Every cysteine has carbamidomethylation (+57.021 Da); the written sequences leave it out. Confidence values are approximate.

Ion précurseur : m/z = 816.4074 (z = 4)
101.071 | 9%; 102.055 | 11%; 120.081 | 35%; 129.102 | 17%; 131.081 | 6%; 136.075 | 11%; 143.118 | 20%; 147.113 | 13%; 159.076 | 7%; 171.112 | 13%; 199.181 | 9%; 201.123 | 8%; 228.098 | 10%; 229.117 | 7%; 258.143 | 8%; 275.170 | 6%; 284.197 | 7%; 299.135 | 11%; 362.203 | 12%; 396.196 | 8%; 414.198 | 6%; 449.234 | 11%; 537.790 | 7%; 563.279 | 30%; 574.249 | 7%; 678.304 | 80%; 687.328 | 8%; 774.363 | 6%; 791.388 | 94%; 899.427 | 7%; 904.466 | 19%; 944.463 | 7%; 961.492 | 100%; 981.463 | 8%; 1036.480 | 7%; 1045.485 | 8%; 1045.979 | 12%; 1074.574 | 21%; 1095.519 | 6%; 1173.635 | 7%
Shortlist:
  GTSAQELNEGLQDLDKNFEVLGILDNSSQK (probable)
Bond coverage: 14 of 29 | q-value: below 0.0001 | From protein: Clarin-3 (Clrn3, Q8BHH8) | Neutral mass: 3261.600 Da | Order not shown by the fragments: G1-T2, S3-E6, N8-E19
Peak identities: {"147.113": "y1", "275.170": "y2", "362.203": "y3", "449.234": "y4", "563.279": "y5", "678.304": "y6", "791.388": "y7", "396.196": "y7++", "904.466": "y8", "961.492": "y9", "1074.574": "y10", "537.790": "y10++", "1173.635": "y11", "159.076": "b2", "574.249": "b6", "687.328": "b7", "1045.485": "b19++", "129.102": "y1-H2O", "258.143": "y2-NH3", "774.363": "y7-NH3", "944.463": "y9-NH3", "228.098": "b3-H2O", "299.135": "b4-H2O", "1036.480": "b19-H2O++", "131.081": "a2", "143.118": "GL-CO internal", "171.112": "GL internal", "201.123": "DL-CO internal", "229.117": "DL internal", "284.197": "LGI internal", "414.198": "LNEG internal", "101.071": "immonium Q", "102.055": "immonium E", "120.081": "immonium F", "1045.979": "b19++ iso1"}

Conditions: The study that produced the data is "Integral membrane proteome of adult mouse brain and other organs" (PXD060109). Species: Mus musculus. Experimental condition: genotype: wild type; material: intestine; extract: integral membrane fraction (carbonate-extracted); time: adult. Protease: trypsin.